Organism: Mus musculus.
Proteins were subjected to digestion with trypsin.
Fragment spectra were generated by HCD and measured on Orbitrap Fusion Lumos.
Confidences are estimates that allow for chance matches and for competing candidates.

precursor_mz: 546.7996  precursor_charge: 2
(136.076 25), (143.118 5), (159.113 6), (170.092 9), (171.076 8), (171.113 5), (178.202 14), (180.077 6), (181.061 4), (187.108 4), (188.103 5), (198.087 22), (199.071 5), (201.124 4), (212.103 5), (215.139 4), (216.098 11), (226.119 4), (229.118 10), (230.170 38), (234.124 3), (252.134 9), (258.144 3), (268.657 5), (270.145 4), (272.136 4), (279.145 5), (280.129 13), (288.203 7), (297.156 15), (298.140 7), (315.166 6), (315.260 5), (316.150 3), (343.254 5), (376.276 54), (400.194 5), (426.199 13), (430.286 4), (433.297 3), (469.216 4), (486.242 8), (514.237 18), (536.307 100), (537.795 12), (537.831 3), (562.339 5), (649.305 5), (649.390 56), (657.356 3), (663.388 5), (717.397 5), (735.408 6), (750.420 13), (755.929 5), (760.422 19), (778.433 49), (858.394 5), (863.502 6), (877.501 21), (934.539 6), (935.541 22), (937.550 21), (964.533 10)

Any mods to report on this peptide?
Yes. Modification list: carbamidomethylation on C6 and a TMT 6/10/11-plex tag on K7.

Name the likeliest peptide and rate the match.
QSVELC(+57.02)K(+229.16)
Conf.: 0.99
Competing matches: -

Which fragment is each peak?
{"internal SV-CO": 159.11, "internal SV": 187.11, "a2": 188.10, "b2-H2O": 198.09, "b2-NH3": 199.07, "internal VE-CO": 201.12, "b2": 216.10, "internal VE": 229.12, "intact tag": 230.17, "b3-H2O": 297.16, "b3-NH3": 298.14, "b3": 315.17, "internal SVE": 316.15, "y1": 376.28, "b4-H2O": 426.20, "y2": 536.31, "parent-H2O 2+": 537.80, "y3": 649.39, "y4-H2O": 760.42, "y4": 778.43, "y5": 877.50, "y6": 964.53}